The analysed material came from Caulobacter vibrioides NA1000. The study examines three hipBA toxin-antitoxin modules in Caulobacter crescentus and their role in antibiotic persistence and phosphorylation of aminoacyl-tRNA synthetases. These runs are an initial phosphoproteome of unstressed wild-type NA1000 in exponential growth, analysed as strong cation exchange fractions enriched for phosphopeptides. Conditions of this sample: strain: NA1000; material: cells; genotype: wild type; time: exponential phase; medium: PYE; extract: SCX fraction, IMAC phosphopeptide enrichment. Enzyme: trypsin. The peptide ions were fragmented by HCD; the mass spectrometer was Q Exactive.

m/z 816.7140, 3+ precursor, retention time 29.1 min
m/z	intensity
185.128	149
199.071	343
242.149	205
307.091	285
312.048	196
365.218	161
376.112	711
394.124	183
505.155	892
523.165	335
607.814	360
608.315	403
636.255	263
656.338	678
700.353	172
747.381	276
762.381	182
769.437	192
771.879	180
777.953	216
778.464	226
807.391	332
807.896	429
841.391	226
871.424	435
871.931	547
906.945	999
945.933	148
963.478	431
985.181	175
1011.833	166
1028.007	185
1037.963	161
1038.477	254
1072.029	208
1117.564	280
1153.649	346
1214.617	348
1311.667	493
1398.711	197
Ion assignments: [(365.218, "y3+ +FAK"), (762.381, "y6+ +YAY"), (771.879, "y13++"), (807.391, "y14++ +A"), (871.424, "y15++ +Q"), (906.945, "y16++ +A"), (963.478, "y17++ +I"), (1028.007, "y18++ +E"), (307.091, "b2+ +(fo)-DY"), (394.124, "b3+ +S"), (523.165, "b4+ +E"), (636.255, "b5+ +I"), (376.112, "b3-H2O+"), (505.155, "b4-H2O+"), (185.128, "internal IA"), (807.896, "y14++ 13C"), (871.931, "y15++ 13C")]
Match: (fo)-DYSEIAQAFRPGHADYAYFAK [0.35]